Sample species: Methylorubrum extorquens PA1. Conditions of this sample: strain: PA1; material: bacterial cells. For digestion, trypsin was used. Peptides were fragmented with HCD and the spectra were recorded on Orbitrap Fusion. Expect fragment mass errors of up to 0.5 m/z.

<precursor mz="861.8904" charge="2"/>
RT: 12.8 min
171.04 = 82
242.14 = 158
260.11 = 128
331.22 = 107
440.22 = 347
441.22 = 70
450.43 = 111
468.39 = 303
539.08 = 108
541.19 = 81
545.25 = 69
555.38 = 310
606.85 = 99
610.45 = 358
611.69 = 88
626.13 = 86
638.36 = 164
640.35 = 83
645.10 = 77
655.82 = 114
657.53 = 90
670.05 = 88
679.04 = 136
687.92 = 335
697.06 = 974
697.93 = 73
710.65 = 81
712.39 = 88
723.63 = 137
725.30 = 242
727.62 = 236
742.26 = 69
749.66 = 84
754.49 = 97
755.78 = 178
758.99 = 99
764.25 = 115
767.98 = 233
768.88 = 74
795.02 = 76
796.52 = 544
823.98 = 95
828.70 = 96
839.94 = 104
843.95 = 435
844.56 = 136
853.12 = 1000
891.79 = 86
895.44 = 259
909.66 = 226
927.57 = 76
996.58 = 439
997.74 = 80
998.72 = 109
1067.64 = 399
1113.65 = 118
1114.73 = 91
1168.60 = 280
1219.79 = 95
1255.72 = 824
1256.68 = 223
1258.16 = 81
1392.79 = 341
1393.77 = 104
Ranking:
1) STAAHSTATVADTSSC(cam)R (high)
Formula: C66H111N23O29S; Theoretical neutral mass: 1721.7639 Da; Bond coverage: 10 of 16; Observed mass: 1721.766 Da
Assigned peaks: {"331.22": "b4", "450.43": "b5-H2O", "468.39": "b5", "555.38": "b6", "610.45": "y5", "638.36": "b7-H2O", "687.92": "y13-H2O^2+", "697.06": "y13^2+", "723.63": "y14-H2O^2+", "725.30": "y6", "727.62": "b8", "767.98": "y15^2+", "796.52": "y7", "853.12": "p-H2O^2+", "895.44": "y8", "909.66": "b10-H2O", "927.57": "b10", "996.58": "y9", "997.74": "y9 isotope", "998.72": "b11", "1067.64": "y10", "1113.65": "b12", "1114.73": "b12 isotope", "1168.60": "y11", "1255.72": "y12", "1256.68": "y12 isotope", "1392.79": "y13", "1393.77": "y13 isotope"}